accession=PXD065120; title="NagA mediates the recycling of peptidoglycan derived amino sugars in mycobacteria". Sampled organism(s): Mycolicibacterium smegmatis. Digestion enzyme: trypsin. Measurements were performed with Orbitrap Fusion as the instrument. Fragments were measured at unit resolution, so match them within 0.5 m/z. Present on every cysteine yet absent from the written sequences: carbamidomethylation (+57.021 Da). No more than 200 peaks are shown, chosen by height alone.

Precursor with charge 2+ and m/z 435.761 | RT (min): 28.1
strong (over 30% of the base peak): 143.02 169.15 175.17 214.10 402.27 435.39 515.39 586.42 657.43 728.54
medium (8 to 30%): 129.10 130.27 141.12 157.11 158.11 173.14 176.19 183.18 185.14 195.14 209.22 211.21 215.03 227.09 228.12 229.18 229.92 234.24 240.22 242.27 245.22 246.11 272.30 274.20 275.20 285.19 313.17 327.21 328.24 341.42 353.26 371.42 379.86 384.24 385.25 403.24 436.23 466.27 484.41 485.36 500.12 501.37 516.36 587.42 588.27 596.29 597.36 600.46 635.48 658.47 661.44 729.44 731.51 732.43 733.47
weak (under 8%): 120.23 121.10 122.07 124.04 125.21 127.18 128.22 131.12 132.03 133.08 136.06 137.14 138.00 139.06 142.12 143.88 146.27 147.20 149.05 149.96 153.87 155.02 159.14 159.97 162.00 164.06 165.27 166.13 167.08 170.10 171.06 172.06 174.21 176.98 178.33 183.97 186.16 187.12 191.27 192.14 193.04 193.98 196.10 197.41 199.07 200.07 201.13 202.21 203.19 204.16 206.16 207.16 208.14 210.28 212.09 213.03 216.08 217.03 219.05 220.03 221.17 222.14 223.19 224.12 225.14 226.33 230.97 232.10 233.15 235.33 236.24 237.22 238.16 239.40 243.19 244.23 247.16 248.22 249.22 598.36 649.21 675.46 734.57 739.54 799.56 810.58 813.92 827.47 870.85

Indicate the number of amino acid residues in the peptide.
Number of residues: 10.

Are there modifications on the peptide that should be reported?
Nope.

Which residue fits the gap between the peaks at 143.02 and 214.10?
The difference is 71.08, which corresponds to alanine (A), residue mass 71.04.

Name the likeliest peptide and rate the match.
AAAAALGVAR 99%

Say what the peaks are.
143.02 = b2; 175.17 = y1; 214.10 = b3; 402.27 = y4; 515.39 = y5; 586.42 = y6; 657.43 = y7; 728.54 = y8; 157.11 = y1-H2O; 285.19 = b4; 328.24 = y3-NH3 or a5; 246.11 = y2; 403.24 = y4 iso1; 229.18 = y2-NH3; 385.25 = y4-NH3; 729.44 = y8 iso1; 384.24 = y4-H2O; 587.42 = y6 iso1; 658.47 = y7 iso1; 228.12 = y2-H2O; 327.21 = y3-H2O; 516.36 = y5 iso1; 799.56 = y9

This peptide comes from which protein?
Cys-tRNA(Pro)/Cys-tRNA(Cys) deacylase (MSMEI_1873, I7F9V3), residues 100 to 109; the same sequence is also encoded elsewhere (other genes: 1).

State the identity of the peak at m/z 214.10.
The peak at m/z 214.10 comes from b3, that is, the first 3 residues (AAA), charge 1+.